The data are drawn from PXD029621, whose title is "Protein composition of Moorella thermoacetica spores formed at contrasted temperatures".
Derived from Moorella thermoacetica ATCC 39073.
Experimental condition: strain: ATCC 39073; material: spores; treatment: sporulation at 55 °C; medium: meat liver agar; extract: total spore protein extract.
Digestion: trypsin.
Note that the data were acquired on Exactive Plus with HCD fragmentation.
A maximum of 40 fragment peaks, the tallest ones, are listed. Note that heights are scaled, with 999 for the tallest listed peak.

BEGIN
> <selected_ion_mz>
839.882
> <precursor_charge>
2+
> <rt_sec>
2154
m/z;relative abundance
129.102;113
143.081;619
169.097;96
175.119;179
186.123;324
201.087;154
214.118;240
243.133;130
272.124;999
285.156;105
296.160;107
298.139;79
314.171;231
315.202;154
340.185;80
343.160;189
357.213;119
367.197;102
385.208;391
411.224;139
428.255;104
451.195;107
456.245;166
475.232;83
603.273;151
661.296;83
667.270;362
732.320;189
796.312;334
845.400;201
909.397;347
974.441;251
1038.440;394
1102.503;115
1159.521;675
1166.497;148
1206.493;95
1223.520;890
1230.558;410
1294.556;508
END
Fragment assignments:
| m/z | ion |
|---|---|
| 175.119 | y1 |
| 451.195 | y3 |
| 667.270 | y5 |
| 796.312 | y6 |
| 909.397 | y7 |
| 1038.440 | y8 |
| 1166.497 | y9 |
| 1223.520 | y10 |
| 1294.556 | y11 |
| 143.081 | b2 |
| 272.124 | b3 |
| 385.208 | b4 |
| 456.245 | b5 |
| 603.273 | y5-CH4SO |
| 732.320 | y6-CH4SO |
| 845.400 | y7-CH4SO |
| 974.441 | y8-CH4SO |
| 1102.503 | y9-CH4SO |
| 1159.521 | y10-CH4SO |
| 1206.493 | y10-NH3 |
| 1230.558 | y11-CH4SO |
| 367.197 | b4-H2O |
| 357.213 | a4 |
| 201.087 | int. AE |
| 243.133 | int. EL |
| 296.160 | int. AEL-H2O |
| 314.171 | int. AEL |
Best candidate: AAELAGQELESEM(ox)ER (almost certain)
Modifications: oxidation on M13 | Calculated monoisotopic mass: 1677.7516 Da | Explained intensity: 82% | Backbone bonds with an ion: 11 of 14 | Precursor neutral mass: 1677.749 Da | Stretches of unproven order: S11-E12, M13-E14
Probably mixed in: NVAEINAVQC(cam)M(ox)GC(cam)GTC(cam)AGEC(cam)PAK (3+), giving b2 214.118, b3 285.156, y3 315.202, y4 475.232, y6 661.296